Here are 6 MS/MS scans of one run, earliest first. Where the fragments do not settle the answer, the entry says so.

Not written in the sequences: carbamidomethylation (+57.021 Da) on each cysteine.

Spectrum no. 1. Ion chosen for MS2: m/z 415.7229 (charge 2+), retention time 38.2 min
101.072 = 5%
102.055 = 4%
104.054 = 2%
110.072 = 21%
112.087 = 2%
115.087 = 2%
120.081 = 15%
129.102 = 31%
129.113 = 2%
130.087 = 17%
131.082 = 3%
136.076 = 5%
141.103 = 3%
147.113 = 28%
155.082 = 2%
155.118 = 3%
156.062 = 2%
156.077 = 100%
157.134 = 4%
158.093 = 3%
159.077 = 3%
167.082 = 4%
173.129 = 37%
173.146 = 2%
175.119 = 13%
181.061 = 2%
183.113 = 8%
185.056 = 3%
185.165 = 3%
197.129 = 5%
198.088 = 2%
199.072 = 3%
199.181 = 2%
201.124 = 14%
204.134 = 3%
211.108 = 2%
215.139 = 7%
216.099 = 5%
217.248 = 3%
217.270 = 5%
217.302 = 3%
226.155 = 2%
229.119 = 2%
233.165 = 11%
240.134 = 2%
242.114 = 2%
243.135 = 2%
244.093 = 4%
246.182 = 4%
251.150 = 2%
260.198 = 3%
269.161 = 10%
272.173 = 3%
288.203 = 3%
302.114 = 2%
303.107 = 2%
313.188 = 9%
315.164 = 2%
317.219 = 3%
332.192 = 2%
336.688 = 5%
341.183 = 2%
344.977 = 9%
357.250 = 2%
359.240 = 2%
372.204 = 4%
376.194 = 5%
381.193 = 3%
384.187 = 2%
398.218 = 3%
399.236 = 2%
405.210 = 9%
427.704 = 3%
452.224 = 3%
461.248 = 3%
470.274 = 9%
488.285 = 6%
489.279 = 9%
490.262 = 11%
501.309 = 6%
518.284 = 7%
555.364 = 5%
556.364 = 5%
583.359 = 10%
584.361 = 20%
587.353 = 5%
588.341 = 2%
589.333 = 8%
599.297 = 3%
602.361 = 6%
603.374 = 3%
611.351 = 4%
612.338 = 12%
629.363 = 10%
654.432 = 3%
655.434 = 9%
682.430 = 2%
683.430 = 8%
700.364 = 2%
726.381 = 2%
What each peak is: y(1) +K = 147.11, y(2) +G = 204.13, b(3) +ALQ = 313.19, y(1)-H2O = 129.10, y(1)-NH3 = 130.09, a(2) = 157.13, Imm-Q = 101.07, Imm-E = 102.06
Sequence: ALQEQGGK, probability 0.40; alternatively NEVEALR, probability 0.25
The evidence is split between these peptides.
Observed mass: 829.431 Da

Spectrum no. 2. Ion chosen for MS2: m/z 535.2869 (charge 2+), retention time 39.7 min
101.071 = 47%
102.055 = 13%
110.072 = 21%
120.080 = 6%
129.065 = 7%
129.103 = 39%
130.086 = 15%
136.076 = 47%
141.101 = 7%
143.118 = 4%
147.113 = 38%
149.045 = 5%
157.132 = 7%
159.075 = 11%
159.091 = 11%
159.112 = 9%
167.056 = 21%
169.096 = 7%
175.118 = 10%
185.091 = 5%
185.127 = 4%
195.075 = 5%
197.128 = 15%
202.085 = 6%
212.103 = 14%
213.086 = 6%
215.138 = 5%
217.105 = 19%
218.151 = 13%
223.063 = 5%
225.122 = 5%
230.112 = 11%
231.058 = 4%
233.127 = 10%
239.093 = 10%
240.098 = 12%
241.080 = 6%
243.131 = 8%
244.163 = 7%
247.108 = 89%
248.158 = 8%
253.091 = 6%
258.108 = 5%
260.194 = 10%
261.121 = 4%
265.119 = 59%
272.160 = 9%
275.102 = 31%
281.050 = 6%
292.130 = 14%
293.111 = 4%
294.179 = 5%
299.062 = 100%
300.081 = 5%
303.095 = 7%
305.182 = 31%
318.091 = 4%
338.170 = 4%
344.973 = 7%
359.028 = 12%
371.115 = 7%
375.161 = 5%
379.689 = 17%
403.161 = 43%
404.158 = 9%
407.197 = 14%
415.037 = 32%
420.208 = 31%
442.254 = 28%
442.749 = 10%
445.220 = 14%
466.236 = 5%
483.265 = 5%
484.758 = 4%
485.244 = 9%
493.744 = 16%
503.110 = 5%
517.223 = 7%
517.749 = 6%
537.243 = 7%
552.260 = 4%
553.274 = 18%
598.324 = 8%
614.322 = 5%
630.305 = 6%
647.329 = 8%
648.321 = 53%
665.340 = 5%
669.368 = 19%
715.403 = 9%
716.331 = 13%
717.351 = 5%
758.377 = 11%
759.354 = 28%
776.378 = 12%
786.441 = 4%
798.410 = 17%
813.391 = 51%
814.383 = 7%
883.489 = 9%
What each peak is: y(1) +K = 147.11, y(4) +SNH = 485.24, y(5) +I = 598.32, y(6) +A = 669.37, y(7) +E = 798.41, y(9)²⁺ +GL = 484.76, b(2) +TG = 159.08, b(3) +L = 272.16, y(1)-H2O = 129.10, y(1)-NH3 = 130.09, a(3) = 244.16, Imm-E = 102.06, Imm-H = 110.07
Sequence: TGLEAISNHK, probability 0.90
Precursor error: +2.7 ppm
Bonds covered: 7 of 9
From protein: SPARC-like protein 1 (SPARCL1, Q14515)
Observed mass: 1068.559 Da

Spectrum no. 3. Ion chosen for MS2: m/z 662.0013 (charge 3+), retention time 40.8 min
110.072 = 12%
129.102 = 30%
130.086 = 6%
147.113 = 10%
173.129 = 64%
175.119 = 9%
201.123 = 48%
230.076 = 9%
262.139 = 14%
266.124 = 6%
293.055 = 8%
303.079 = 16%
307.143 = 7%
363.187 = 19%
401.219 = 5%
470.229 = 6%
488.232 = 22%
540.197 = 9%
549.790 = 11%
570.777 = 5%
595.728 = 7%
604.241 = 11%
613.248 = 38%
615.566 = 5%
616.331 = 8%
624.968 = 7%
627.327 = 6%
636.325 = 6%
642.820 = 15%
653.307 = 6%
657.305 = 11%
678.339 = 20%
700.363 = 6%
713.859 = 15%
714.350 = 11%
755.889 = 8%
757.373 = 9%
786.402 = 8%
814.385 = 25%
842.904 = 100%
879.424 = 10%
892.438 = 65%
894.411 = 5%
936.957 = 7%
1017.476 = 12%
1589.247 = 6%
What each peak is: y(1) +R = 175.12, y(10)²⁺ = 549.79, y(12)²⁺ +GE = 642.82, y(13)²⁺ +A = 678.34, y(14)²⁺ +A = 713.86, y(17)²⁺ +GGS = 814.39, y(18)²⁺ +G = 842.90, y(19)²⁺ +V = 892.44, b(2) +TV = 201.12, b(9) = 700.36, a(2) = 173.13
Sequence: TVVGGGSAAGEGEARPSTPQR, probability 0.90
Precursor error: +2.6 ppm
Bonds covered: 8 of 20
From protein: XK-related protein 4 (XKR4, Q5GH76)
Observed mass: 1982.982 Da

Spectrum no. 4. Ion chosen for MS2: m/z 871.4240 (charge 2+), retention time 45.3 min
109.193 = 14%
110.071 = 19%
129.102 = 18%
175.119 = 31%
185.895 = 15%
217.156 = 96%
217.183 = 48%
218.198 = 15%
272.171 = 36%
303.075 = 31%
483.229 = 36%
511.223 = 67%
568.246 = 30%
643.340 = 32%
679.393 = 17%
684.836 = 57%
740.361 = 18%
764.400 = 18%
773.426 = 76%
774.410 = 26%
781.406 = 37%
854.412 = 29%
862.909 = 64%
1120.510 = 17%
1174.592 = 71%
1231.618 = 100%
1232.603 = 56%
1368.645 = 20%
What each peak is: y(1) +R = 175.12, y(7) = 764.40, y(11) = 1174.59, y(12) +G = 1231.62, y(13)²⁺ +H = 684.84, b(5) = 511.22, b(6) +G = 568.25, b(12) = 1120.51, y(14)-NH3²⁺ = 740.36, a(5) = 483.23, prec-NH3²⁺ = 862.91, Imm-H = 110.07
Sequence: TGSQHGPQNAAAATFQR, probability 0.90
Precursor error: +2.4 ppm
Bonds covered: 6 of 16
From protein: Catenin delta-2 (CTNND2, Q9UQB3)
Observed mass: 1740.833 Da

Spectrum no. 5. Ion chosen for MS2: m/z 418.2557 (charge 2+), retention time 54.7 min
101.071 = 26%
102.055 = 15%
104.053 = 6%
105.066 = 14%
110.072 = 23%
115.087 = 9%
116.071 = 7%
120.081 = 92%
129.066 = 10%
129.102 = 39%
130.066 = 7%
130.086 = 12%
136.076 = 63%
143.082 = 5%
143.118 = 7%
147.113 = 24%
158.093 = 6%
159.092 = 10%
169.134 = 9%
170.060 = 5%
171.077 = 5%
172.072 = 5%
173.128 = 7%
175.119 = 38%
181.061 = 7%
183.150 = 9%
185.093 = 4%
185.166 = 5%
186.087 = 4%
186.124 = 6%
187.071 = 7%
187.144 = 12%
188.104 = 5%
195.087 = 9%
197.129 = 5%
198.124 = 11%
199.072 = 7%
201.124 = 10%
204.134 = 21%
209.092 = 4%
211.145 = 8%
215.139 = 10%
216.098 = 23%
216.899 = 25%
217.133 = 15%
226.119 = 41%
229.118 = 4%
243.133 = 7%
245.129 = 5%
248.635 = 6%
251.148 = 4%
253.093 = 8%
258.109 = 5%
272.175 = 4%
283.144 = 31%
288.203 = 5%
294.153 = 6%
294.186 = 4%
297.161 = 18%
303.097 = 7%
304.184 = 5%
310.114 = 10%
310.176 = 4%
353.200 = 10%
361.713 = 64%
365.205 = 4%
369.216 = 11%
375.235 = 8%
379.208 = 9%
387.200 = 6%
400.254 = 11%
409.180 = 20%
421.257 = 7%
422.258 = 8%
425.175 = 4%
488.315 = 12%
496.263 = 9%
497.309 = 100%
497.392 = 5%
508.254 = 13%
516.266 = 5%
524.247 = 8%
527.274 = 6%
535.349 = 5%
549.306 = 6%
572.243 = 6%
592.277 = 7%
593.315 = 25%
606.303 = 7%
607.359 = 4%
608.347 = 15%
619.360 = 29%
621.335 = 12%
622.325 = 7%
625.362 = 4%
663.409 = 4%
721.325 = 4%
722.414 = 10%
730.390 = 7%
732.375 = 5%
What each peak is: y(1) +K = 147.11, y(2) +G = 204.13, y(4) +PV = 400.25, y(5) +P = 497.31, y(6) +Q = 625.36, y(7) +P = 722.41, y(7)²⁺ = 361.71, b(2) +LP = 211.15, y(1)-H2O = 129.10, y(1)-NH3 = 130.09, y(2)-H2O = 186.12, y(6)-NH3 = 608.35, y(7)-NH3²⁺ = 353.20, a(2) = 183.15, Imm-Q = 101.07
Sequence: LPQPPVGK, probability 0.99
Precursor error: +0.6 ppm
Bonds covered: 6 of 7
From protein: Receptor-type tyrosine-protein phosphatase-like N (PTPRN, Q16849)
Observed mass: 834.497 Da

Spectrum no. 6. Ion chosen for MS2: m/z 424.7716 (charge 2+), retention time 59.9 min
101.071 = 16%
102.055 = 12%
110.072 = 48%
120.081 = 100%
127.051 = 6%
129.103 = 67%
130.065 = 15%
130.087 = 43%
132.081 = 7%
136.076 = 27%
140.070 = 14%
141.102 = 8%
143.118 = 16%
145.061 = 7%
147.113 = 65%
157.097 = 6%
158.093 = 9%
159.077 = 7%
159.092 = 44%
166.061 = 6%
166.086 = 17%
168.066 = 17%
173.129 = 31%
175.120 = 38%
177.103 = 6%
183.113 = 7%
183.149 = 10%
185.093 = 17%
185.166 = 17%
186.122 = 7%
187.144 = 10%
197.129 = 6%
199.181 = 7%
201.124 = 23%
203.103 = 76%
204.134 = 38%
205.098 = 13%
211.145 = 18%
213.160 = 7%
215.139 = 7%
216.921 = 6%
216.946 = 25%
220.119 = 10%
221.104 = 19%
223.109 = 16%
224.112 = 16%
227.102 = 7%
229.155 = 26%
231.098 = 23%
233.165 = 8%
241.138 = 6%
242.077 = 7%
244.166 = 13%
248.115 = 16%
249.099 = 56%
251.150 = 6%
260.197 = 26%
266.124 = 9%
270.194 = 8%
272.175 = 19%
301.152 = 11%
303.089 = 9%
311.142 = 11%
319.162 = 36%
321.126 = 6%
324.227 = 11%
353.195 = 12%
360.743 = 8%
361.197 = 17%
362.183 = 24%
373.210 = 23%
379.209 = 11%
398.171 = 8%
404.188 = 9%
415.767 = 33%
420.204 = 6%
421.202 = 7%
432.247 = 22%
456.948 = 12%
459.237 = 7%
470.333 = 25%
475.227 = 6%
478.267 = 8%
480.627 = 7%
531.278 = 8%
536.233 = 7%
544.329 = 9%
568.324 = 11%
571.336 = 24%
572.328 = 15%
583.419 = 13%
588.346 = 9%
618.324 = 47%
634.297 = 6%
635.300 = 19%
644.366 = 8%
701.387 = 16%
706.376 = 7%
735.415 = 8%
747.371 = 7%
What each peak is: y(1) +K = 147.11, y(2) +I = 260.20, y(4) +PL = 470.33, y(5) +L = 583.42, y(6)²⁺ +H = 360.74, b(2) +QH = 266.12, b(3) +L = 379.21, y(1)-H2O = 129.10, y(1)-NH3 = 130.09, b(2)-H2O = 248.12, b(2)-NH3 = 249.10, b(3)-H2O = 361.20, b(3)-NH3 = 362.18, b(4)-NH3 = 459.24, b(5)-H2O = 571.34, a(1) = 101.07, prec-H2O²⁺ = 415.77, int. LPL = 324.23, Imm-H = 110.07
Sequence: QHLPLIK, probability 0.99
Precursor error: +0.8 ppm
Bonds covered: 5 of 6
From protein: Fibrinogen alpha chain (FGA, P02671)
Observed mass: 847.529 Da
Further peaks fit a co-eluting peptide: TEWLDGK (2+, m/z 424.71): y(2) = 204.13, b(2) = 231.10, y(3) = 319.16, y(4) = 432.25, y(5) = 618.32, y(6) = 747.37

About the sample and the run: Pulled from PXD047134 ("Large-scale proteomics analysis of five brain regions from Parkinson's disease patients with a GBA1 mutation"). The biological source of the sample is Homo sapiens. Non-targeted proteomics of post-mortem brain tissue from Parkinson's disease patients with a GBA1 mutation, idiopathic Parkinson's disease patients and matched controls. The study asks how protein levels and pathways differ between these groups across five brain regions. Experimental condition: material: brain tissue; clinical group: idiopathic Parkinson's disease. Proteolysis: trypsin. MS/MS on Q Exactive HF, fragmentation by HCD.